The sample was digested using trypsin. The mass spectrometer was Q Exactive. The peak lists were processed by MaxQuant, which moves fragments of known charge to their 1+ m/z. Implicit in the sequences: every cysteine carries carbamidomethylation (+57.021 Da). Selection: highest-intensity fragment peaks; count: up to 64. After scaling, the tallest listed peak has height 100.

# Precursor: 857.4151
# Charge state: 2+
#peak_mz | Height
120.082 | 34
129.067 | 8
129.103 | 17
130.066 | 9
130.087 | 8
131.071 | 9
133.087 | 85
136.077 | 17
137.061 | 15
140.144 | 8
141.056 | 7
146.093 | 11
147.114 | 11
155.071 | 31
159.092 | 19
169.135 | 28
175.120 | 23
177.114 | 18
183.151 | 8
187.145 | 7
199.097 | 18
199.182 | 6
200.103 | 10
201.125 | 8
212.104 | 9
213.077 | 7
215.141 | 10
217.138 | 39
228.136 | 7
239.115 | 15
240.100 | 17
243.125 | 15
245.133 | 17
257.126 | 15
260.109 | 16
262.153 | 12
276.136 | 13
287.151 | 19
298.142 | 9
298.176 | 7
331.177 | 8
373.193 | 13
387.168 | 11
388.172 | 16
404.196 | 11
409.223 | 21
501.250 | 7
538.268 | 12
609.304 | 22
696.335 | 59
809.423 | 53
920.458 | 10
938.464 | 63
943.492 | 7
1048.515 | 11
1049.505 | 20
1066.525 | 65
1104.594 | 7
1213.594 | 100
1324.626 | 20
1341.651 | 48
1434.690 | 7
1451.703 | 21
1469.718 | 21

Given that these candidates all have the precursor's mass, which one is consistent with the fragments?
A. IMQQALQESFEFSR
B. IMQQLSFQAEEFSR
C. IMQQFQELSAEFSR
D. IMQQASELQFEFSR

Pick C, IMQQFQELSAEFSR.

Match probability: 99%
Matched peaks: y1+ +R = 175.120; y2+ +S = 262.153; y3+ +F = 409.223; y4+ +E = 538.268; y5+ +A = 609.304; y6+ +S = 696.335; y7+ +L = 809.423; y8+ +E = 938.464; y9+ +Q = 1066.525; y10+ +F = 1213.594; y11+ +Q = 1341.651; y12+ +Q = 1469.718; b2+ +IM = 245.133; b3+ +Q = 373.193; b4+ +Q = 501.250; y8-H2O+ = 920.458; y9-H2O+ = 1048.515; y9-NH3+ = 1049.505; y11-NH3+ = 1324.626; y12-H2O+ = 1451.703; b12-H2O+ = 1434.690; a2+ = 217.138; LS internal = 201.125; QQ internal = 257.126; MQ internal = 260.109; QF internal = 276.136; QQF internal = 404.196; immonium F = 120.082